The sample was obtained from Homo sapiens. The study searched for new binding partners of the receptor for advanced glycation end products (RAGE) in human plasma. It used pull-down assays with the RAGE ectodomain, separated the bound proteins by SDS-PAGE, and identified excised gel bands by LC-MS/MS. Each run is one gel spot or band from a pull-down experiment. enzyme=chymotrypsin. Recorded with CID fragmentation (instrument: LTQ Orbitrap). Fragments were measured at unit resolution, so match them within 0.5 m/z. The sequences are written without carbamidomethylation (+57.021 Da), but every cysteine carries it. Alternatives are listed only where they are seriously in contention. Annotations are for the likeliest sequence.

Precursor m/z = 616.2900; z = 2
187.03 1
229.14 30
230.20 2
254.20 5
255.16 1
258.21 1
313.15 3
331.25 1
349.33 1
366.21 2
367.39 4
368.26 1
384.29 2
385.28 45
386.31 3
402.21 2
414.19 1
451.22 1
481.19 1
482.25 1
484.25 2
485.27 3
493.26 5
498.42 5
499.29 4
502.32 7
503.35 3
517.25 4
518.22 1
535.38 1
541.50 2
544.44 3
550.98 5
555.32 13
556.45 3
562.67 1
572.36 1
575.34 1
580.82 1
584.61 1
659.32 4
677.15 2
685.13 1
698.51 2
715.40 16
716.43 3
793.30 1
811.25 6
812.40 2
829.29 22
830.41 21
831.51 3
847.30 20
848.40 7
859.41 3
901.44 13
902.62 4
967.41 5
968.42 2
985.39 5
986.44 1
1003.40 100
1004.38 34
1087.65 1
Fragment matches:
229.14: y2+
313.15: b4-H2O+
384.29: b5-H2O+
385.28: y3+
386.31: y3+ isotope
498.42: y4+
517.25: b6+
518.22: b6+ isotope
544.44: y10++
555.32: y5+
556.45: y5+ isotope
659.32: b7-H2O+
677.15: b7+
715.40: y6+
716.43: y6+ isotope
829.29: b9-H2O+
830.41: y7+
831.51: y7+ isotope
847.30: b9+
848.40: b9+ isotope
901.44: y8+
902.62: y8+ isotope
985.39: b10-H2O+
1003.40: b10+
1004.38: b10+ isotope
Best match: GSGEADCGLRPL, probability 0.99
PTMs: only the fixed ones
Formula: C49H82N16O19S
Matched intensity: 81%
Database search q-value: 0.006
Taxon: Homo sapiens
Residues whose order the peaks leave open: G1-S2, G3-E4, P11-L12